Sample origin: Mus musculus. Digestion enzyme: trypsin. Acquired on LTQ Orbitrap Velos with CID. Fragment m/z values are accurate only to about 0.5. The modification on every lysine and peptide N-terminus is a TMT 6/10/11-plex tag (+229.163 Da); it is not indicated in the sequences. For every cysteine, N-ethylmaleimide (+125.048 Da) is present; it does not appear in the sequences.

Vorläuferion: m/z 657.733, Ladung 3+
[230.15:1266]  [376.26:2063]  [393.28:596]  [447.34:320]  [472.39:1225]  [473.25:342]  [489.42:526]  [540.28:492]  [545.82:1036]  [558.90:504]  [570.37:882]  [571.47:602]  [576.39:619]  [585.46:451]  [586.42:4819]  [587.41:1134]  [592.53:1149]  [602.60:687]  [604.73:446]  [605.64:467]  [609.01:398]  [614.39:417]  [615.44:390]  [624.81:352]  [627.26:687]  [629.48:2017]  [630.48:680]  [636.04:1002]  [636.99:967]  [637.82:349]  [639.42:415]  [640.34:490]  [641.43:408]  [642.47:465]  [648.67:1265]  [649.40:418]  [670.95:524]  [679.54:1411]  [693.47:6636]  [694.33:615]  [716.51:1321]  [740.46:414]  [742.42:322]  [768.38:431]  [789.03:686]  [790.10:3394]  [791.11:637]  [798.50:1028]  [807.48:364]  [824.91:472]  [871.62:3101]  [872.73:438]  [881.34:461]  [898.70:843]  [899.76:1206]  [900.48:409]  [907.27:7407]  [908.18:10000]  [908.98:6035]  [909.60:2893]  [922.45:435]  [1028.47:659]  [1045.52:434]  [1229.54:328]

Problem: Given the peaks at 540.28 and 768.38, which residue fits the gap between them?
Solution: Difference 228.10, in line with cysteine (C) with N-ethylmaleimide (residue mass 228.06).

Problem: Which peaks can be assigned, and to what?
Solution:
376.26	y1 +K
489.42	y2 +L
586.42	y3 +P
545.82	y5^2 +FK
602.60	y6^2 +L
716.51	y7^2 +C
790.10	y8^2 +F
393.28	b1 +Y
540.28	b2 +F
768.38	b3 +C
881.34	b4 +L
1028.47	b5 +F
693.47	b6^2 +K
798.50	b8^2 +PL
740.46	a3
472.39	y4^2 or y2-NH3
587.41	y3 M+1

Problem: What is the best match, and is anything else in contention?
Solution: YFCLFKPLK [high]

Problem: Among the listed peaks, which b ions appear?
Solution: b1, b2, b3, b4, b5, b6 and b8.

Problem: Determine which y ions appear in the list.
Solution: y1, y2, y3, y5, y6, y7 and y8.

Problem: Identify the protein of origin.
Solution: DnaJ homolog subfamily C member 16 (Dnajc16, Q80TN4), residues 705 to 713.